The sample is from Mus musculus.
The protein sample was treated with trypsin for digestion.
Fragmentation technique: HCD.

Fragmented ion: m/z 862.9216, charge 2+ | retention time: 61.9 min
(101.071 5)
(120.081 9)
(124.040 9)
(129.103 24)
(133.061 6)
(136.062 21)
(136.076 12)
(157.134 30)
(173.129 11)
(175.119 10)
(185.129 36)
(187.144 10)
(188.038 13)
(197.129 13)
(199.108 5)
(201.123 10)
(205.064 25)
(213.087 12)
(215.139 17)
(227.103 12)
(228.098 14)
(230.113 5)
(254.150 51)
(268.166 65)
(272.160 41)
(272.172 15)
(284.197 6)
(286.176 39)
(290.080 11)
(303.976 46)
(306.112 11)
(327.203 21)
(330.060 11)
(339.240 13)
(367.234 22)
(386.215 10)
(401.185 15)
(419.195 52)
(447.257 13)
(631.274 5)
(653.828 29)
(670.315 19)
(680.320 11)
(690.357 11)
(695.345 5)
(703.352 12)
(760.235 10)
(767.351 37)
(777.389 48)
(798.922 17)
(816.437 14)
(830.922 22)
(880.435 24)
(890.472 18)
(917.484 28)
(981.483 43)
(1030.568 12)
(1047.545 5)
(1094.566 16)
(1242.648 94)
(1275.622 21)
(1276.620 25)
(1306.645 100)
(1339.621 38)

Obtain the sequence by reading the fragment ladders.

Given a precursor m/z of 862.9216 and a charge of 2+, the neutral mass equals 1723.829 Da.

With water plus a proton (19.018) as the starting point, the y ladder from the C-terminus reads:
y1 175.119: +156.101 = R
y2 272.172: +97.053 = P
y3 386.215: +114.043 = N
y5 680.320: +294.105 = a gap that could be F + M(+15.99), or M + Y
y6 767.351: +87.031 = S
y7 880.435: +113.084 = L/I
y8 981.483: +101.048 = T
y9 1094.566: +113.083 = L/I
y11 1306.645: +212.079 = a gap that could be D + P
From the end of the y ladder to the whole peptide (MH+): 418.19 = an unassigned stretch

Reading from the N-terminal end, the b series starts at a proton (1.007):
b2 215.139: +214.132 = a gap that could be L/I + T
b3 272.160: +57.021 = G
b4 419.195: +147.035 = M(+15.99)
b6 631.274: +212.079 = a gap that could be D + P
b 1339.621: +708.347 = an unassigned stretch
Last b -> MH+ - H2O (whole peptide): 367.20 = an unassigned stretch

Putting the steps together: <214.132>GM(ox)<212.079>LTLS<294.105>NPR. This is not a full sequence. Leu and Ile weigh the same, so both are written L.

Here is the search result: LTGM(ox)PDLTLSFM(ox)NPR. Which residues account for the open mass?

214.132 Da is LT, whose residues add up to 214.132.
212.079 Da is PD, whose residues add up to 212.080.
294.105 Da is FM(ox), whose residues add up to 294.104.
The peptide's calculated mass is 1723.827 Da.

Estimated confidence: 99%
Matched peaks: 120.081 F immonium; 175.119 y1; 187.144 a2; 197.129 b2-H2O; 215.139 b2; 254.150 b3-H2O; 272.160 b3; 272.172 y2; 306.112 internal TGM(ox); 386.215 y3; 401.185 b4-H2O; 419.195 b4; 631.274 b6; 653.828 y11^2; 680.320 y5; 703.352 y6-CH4SO; 767.351 y6; 816.437 y7-CH4SO; 830.922 p-CH4SO^2; 880.435 y7; 917.484 y8-CH4SO; 981.483 y8; 1030.568 y9-CH4SO; 1094.566 y9; 1242.648 y11-CH4SO; 1275.622 b12-CH4SO; 1276.620 b12-CH4SO iso1; 1306.645 y11; 1339.621 b12